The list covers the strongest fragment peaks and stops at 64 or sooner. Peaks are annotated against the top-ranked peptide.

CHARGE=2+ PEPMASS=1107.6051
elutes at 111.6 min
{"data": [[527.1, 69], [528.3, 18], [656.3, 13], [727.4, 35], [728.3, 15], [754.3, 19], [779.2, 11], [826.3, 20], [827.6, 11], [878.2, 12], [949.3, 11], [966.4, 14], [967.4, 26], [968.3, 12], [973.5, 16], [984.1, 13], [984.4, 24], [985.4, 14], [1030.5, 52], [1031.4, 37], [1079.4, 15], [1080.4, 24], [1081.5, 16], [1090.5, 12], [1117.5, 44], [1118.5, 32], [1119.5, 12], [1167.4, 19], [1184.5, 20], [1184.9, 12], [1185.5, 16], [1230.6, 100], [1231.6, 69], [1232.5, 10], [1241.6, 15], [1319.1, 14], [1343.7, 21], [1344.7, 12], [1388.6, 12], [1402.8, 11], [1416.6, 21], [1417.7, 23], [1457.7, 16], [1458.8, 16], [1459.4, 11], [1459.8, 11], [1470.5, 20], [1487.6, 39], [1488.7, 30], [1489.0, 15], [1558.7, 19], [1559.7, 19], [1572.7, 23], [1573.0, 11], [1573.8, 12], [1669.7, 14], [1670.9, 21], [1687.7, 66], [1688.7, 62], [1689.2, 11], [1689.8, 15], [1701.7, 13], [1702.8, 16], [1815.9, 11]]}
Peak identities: 527.1 (y5); 656.3 (y6 +E); 727.4 (y7 +A); 826.3 (y8 +V); 973.5 (y9 +F); 1030.5 (y10 +G); 1117.5 (y11 +S); 1230.6 (y12 +L); 1343.7 (y13 +I); 1457.7 (y15 +GG); 1572.7 (y16 +D); 1701.7 (y17 +E); 984.4 (b10); 1184.5 (b12 +LS); 1241.6 (b13 +G); 1388.6 (b14 +F); 1487.6 (b15 +V); 1558.7 (b16 +A); 1687.7 (b17 +E); 966.4 (b10-H2O); 967.4 (b10-NH3); 1079.4 (b11-H2O); 1080.4 (b11-NH3); 1167.4 (b12-NH3); 1669.7 (b17-H2O); 528.3 (y5 iso1); 728.3 (y7 iso1); 968.3 (b10-NH3 iso1); 985.4 (b10 iso1); 1031.4 (y10 iso1); 1081.5 (b11-NH3 iso1); 1118.5 (y11 iso1); 1231.6 (y12 iso1); 1344.7 (y13 iso1); 1458.8 (y15 iso1); 1488.7 (b15 iso1); 1559.7 (b16 iso1); 1688.7 (b17 iso1); 1702.8 (y17 iso1)
Candidates:
1. ANTLLEDGGILSGFVAEPILGK 0.99
Elemental formula: C100H164N24O32
Theoretical neutral mass: 2213.1943 Da
Precursor mass error: +0.6 ppm
Share of listed intensity explained: 76%
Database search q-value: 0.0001
Precursor neutral mass: 2213.196 Da

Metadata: In terms of species, the sample is from Rhizobium cf. leguminosarum. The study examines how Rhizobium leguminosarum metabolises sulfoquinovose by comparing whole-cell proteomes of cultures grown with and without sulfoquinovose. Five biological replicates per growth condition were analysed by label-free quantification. The sample: material: whole cell lysate; treatment: sulfoquinovose. The proteins had been digested by trypsin. These are CID spectra acquired on LTQ Orbitrap Elite. The fragment scans are low resolution (about ±0.5 m/z).